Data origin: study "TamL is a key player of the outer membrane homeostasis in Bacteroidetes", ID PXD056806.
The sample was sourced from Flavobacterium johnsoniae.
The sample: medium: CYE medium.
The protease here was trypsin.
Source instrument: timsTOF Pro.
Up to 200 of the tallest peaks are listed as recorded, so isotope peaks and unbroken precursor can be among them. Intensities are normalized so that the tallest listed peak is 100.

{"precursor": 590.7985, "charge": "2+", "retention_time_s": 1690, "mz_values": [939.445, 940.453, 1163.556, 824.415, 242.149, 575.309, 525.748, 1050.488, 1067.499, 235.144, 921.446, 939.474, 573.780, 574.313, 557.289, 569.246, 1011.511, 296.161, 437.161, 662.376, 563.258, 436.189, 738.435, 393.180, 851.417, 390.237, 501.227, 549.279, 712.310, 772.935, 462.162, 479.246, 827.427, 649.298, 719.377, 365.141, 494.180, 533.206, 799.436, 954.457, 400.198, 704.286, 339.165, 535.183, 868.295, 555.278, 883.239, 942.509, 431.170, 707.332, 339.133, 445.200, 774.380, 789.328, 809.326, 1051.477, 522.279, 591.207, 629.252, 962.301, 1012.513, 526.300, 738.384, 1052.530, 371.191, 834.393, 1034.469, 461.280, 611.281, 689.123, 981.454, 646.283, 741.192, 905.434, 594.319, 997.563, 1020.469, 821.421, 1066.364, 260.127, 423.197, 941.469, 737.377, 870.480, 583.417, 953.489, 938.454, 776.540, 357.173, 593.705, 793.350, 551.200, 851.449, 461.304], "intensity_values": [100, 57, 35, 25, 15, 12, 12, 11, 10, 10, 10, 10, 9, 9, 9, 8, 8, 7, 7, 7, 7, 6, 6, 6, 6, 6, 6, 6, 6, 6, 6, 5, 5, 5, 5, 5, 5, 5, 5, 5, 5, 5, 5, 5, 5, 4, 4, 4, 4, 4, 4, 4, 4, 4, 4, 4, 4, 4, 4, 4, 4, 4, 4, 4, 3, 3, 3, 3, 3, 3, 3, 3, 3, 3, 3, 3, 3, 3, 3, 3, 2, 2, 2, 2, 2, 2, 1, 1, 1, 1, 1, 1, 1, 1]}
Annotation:
574.313	y5
737.377	y6 +Y
824.415	y7 +S
939.445	y8 +D
1067.499	y9 +Q
242.149	b2 +LQ
357.173	b3 +D
905.434	b8
1034.469	b9 +E
557.289	y5-NH3
719.377	y6-H2O
921.446	y8-H2O
1050.488	y9-NH3
525.748	y9-NH3++
339.165	b3-H2O
704.286	b6-NH3
365.141	int(SYN)
940.453	y8 iso1
Top hit: LQDSYNALEK 99%
Molecular formula: C51H81N13O19; Bonds covered: 7 of 9; Precursor neutral mass: 1179.582 Da